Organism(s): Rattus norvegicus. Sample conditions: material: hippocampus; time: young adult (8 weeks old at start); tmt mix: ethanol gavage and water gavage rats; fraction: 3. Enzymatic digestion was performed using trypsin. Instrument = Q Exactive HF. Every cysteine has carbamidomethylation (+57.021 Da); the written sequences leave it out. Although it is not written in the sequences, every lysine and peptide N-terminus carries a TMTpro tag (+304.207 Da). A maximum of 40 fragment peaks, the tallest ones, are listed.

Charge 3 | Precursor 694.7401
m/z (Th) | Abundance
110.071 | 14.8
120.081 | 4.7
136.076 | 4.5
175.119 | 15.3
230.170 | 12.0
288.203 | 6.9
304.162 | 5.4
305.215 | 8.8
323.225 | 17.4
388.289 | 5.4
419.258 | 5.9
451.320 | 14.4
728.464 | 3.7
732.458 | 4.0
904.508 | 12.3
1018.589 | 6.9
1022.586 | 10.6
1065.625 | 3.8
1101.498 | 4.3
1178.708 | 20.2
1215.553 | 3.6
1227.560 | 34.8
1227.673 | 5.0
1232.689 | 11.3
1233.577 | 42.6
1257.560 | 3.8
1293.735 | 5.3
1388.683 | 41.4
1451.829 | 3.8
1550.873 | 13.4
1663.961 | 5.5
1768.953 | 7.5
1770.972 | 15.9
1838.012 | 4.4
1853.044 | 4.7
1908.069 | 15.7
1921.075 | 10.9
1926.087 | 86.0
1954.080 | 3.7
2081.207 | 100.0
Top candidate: NIGTVDISIKEER (99%)
PTMs: only the fixed ones
Precursor mass error: +0.3 ppm
Share of listed intensity explained: 16%
Bond coverage: 7 of 12
Observed mass: 2081.198 Da
Specificity: one end was not made by the enzyme
Assigned peaks: y_1 (175.119), y_2 (304.162), y_6 (1065.625), y_7 (1178.708), y_8 (1293.735), y_11 (1550.873), y_12 (1663.961), b_1 (419.258), b_6 (904.508), cleaved tag (305.215)